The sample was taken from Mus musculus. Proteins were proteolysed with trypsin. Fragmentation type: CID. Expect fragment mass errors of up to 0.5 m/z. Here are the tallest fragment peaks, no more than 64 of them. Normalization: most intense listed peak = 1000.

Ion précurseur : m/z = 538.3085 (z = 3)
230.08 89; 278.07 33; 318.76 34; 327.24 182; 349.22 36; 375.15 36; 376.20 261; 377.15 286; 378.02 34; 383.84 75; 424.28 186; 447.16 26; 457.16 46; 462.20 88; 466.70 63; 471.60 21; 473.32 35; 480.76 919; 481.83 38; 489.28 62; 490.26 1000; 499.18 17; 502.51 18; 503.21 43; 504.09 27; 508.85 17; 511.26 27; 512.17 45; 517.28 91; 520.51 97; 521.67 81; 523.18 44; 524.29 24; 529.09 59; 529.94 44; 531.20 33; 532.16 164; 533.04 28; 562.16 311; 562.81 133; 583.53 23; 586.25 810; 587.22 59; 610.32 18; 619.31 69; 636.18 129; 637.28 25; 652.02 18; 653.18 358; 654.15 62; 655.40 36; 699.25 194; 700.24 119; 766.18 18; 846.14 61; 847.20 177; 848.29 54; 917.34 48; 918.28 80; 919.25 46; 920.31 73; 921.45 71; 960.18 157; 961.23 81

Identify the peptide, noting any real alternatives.
#1 [TMT6plex]-NNLEFIYNK[TMT6plex] [high]

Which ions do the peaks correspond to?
{"y1": 376.20, "y2": 490.26, "y3": 653.18, "y3 2+": 327.24, "y4": 766.18, "y4 2+": 383.84, "y5 2+": 457.16, "b5": 847.20, "b5 2+": 424.28, "b6": 960.18, "b6 2+": 480.76, "b7 2+": 562.16, "b8 2+": 619.31, "y3-NH3": 636.18, "prec-H2O 3+": 532.16, "y3-NH3 isotope": 637.28, "y3 isotope": 654.15, "b5 isotope": 848.29, "b6 isotope": 961.23}

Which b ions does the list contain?
b5, b6, b7 and b8.